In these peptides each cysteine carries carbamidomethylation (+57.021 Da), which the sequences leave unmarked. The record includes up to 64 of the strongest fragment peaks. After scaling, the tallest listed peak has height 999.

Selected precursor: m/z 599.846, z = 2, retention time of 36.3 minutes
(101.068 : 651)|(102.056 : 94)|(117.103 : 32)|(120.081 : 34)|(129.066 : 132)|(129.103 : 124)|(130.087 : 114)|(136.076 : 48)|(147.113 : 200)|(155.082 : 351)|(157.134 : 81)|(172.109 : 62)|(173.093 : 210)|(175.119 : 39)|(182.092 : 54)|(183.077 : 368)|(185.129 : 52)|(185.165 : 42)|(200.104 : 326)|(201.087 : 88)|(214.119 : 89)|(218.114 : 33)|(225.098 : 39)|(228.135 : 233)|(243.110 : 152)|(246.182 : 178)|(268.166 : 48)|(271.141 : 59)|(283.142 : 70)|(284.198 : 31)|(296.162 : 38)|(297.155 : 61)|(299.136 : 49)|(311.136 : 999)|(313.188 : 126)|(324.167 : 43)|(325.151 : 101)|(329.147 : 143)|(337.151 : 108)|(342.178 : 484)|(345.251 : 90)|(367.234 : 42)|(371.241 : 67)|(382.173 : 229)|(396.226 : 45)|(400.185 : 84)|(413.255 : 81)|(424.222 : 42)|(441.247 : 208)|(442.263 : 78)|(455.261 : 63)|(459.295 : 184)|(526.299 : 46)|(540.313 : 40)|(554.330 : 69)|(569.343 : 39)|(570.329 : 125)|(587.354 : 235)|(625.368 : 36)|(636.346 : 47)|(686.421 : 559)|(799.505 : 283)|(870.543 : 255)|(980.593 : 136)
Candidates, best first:
1) EAQAIVQNVVK [high]
Formula: C52H91N15O17
Bonds covered: 9 of 10
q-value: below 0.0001
Ions assigned:
(101.068 : 651) [unassigned]|(102.056 : 94) [a1]|(117.103 : 32) [unassigned]|(120.081 : 34) [unassigned]|(129.066 : 132) [unassigned]|(129.103 : 124) [y1-H2O]|(130.087 : 114) [y1-NH3]|(136.076 : 48) [unassigned]|(147.113 : 200) [y1]|(155.082 : 351) [unassigned]|(157.134 : 81) [int. AI-CO]|(172.109 : 62) [int. AQ-CO]|(173.093 : 210) [a2]|(175.119 : 39) [unassigned]|(182.092 : 54) [unassigned]|(183.077 : 368) [b2-H2O]|(185.129 : 52) [int. AI]|(185.165 : 42) [unassigned]|(200.104 : 326) [int. AQ]|(201.087 : 88) [b2]|(214.119 : 89) [int. NV]|(218.114 : 33) [unassigned]|(225.098 : 39) [unassigned]|(228.135 : 233) [int. VQ]|(243.110 : 152) [int. QN]|(246.182 : 178) [y2]|(268.166 : 48) [unassigned]|(271.141 : 59) [int. AQA]|(283.142 : 70) [unassigned]|(284.198 : 31) [int. AIV]|(296.162 : 38) [unassigned]|(297.155 : 61) [unassigned]|(299.136 : 49) [unassigned]|(311.136 : 999) [b3-H2O]|(313.188 : 126) [int. QAI]|(324.167 : 43) [unassigned]|(325.151 : 101) [unassigned]|(329.147 : 143) [b3]|(337.151 : 108) [unassigned]|(342.178 : 484) [int. VQN]|(345.251 : 90) [y3]|(367.234 : 42) [unassigned]|(371.241 : 67) [unassigned]|(382.173 : 229) [b4-H2O]|(396.226 : 45) [unassigned]|(400.185 : 84) [b4]|(413.255 : 81) [unassigned]|(424.222 : 42) [unassigned]|(441.247 : 208) [int. VQNV]|(442.263 : 78) [y4-NH3]|(455.261 : 63) [int. IVQN]|(459.295 : 184) [y4]|(526.299 : 46) [unassigned]|(540.313 : 40) [unassigned]|(554.330 : 69) [unassigned]|(569.343 : 39) [unassigned]|(570.329 : 125) [y5-NH3]|(587.354 : 235) [y5]|(625.368 : 36) [unassigned]|(636.346 : 47) [unassigned]|(686.421 : 559) [y6]|(799.505 : 283) [y7]|(870.543 : 255) [y8]|(980.593 : 136) [unassigned]

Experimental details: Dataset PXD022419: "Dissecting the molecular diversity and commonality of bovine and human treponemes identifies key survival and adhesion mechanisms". Recorded for this sample: material: cell pellet. Proteolytic enzyme: trypsin. Instrument | Q Exactive.